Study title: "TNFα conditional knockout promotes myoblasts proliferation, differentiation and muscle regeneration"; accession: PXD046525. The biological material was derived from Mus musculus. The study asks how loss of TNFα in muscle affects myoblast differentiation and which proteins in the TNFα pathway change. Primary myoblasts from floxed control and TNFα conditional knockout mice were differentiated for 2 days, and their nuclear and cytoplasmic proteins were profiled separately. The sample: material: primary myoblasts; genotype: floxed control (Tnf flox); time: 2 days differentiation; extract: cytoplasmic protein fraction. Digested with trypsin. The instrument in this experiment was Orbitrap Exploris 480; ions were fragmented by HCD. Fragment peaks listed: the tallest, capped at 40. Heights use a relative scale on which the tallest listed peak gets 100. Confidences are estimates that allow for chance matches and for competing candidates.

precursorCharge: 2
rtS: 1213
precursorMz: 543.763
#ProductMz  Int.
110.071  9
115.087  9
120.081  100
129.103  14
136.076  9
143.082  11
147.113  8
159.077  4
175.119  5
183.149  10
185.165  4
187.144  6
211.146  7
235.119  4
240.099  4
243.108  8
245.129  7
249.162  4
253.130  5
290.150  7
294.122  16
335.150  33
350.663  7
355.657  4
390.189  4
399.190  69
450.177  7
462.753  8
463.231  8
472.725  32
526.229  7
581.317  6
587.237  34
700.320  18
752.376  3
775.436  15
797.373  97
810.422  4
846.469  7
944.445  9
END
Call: AAFPLHDC[Carbamidomethyl]R [99%]
Calculated monoisotopic mass: 1085.5076 Da; Matched intensity: 81%; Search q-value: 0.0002; Protein match: Anoctamin-6 (Ano6, Q6P9J9); Taxon: Mus musculus
Peak assignments:
- 110.071: immonium H
- 115.087: a2
- 120.081: immonium F
- 143.082: b2
- 175.119: y1
- 183.149: PL-CO internal
- 211.146: PL internal
- 245.129: FP internal
- 290.150: b3
- 294.122: y4^2
- 335.150: y2
- 350.663: y5^2
- 390.189: y6-H2O^2
- 399.190: y6^2
- 450.177: y3
- 463.231: PLHD internal
- 472.725: y7^2
- 587.237: y4
- 700.320: y5
- 752.376: b7
- 797.373: y6
- 944.445: y7